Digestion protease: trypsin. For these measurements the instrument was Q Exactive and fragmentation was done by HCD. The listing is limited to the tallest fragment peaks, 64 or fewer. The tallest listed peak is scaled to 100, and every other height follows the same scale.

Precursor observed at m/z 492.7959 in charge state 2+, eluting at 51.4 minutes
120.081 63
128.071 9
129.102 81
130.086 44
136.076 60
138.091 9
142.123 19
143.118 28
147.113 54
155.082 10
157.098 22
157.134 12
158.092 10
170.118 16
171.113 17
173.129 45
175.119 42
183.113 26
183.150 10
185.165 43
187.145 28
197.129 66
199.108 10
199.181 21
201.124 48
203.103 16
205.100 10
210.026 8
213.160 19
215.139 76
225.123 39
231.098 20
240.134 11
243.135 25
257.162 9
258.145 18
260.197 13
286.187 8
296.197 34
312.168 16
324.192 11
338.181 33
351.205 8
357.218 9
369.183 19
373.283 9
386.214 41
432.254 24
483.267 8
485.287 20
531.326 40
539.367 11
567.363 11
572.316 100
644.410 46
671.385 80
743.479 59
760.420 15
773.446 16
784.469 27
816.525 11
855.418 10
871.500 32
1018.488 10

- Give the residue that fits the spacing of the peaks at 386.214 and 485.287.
  That is a gap of 99.073, so it matches valine (V) (residue mass 99.068).

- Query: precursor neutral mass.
  Computed: 983.577 Da. Method: (m/z − 1.00728) × 2.

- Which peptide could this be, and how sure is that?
  ISIVSVGPGR (confident, 99%)

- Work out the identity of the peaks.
  y1-NH3 158.092 | a2 173.129 | y1 175.119 | b2-H2O 183.113 | b2 201.124 | b3-H2O 296.197 | y3-NH3 312.168 | y4 386.214 | y5 485.287 | y6 572.316 | y7 671.385 | y8 784.469 | y9 871.500

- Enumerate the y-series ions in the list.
  y1, y4, y5, y6, y7, y8 and y9.

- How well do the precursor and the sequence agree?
  Calculated m/z: 492.7955; error: +0.9 ppm.